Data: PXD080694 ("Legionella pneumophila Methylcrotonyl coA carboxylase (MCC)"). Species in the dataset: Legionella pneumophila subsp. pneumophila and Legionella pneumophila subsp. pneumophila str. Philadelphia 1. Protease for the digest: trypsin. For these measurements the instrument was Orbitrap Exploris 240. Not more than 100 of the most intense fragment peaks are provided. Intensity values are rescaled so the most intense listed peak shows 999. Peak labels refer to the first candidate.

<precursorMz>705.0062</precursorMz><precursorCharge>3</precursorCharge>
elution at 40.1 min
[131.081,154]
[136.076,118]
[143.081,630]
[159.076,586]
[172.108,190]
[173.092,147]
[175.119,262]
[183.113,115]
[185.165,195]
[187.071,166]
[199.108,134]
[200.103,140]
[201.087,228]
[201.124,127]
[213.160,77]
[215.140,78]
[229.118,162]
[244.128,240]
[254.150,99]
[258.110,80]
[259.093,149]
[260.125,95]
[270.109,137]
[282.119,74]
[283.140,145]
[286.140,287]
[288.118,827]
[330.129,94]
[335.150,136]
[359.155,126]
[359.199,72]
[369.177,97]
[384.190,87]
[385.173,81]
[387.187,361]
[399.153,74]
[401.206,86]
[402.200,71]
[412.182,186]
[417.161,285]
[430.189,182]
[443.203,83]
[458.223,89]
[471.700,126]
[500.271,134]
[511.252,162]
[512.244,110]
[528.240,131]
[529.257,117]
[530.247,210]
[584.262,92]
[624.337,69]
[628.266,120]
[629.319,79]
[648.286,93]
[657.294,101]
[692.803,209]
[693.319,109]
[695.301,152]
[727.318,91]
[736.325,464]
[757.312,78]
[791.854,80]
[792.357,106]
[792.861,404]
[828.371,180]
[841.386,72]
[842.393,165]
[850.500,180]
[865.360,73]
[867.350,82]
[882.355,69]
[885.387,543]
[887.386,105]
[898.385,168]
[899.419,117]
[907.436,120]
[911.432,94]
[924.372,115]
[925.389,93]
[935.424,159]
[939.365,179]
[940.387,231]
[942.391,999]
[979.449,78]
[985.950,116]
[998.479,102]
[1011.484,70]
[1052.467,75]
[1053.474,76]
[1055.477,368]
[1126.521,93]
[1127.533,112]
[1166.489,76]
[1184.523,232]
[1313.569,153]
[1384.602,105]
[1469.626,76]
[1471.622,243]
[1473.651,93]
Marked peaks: 143.08 -> b2+ | 175.12 -> y1+ | 244.13 -> b3+ | 270.11 -> internal-TGE-H2O | 283.14 -> b4-H2O+ | 286.14 -> y4++ | 288.12 -> internal-TGE | 335.15 -> y2+ | 359.16 -> internal-ATGE | 387.19 -> internal-TGEV | 412.18 -> b5-H2O+ | 430.19 -> b5+ | 443.20 -> y8++ | 511.25 -> b6-H2O+ | 529.26 -> b6+ | 584.26 -> y10-NH3++ | 624.34 -> b7-H2O+ | 648.29 -> y11-H2O++ | 657.29 -> y11++ | 692.80 -> y12++ | 727.32 -> y13-H2O++ | 736.33 -> y13++ | 792.86 -> y14++ | 828.37 -> y7+ | 842.39 -> y15++ | 885.39 -> y8+ | 911.43 -> b10-H2O+ | 935.42 -> y17++ | 985.95 -> y18++ | 998.48 -> y9+ | 1184.52 -> y10+ | 1313.57 -> y11+ | 1384.60 -> y12+ | 1471.62 -> y13+
Suggested sequence: AATGEVISAEE(+57.02)LGGAEVHC(+57.02)R
Reliability: about even
Other contenders: AATGEVISAE(+57.02)ELGGAEVHC(+57.02)R [less likely]
These differ only in where the modification sits.
From protein: Propionyl CoA carboxylase beta subunit (lpg1827, Q5ZUH1)
Organism: Legionella pneumophila
Measured neutral mass: 2111.997 Da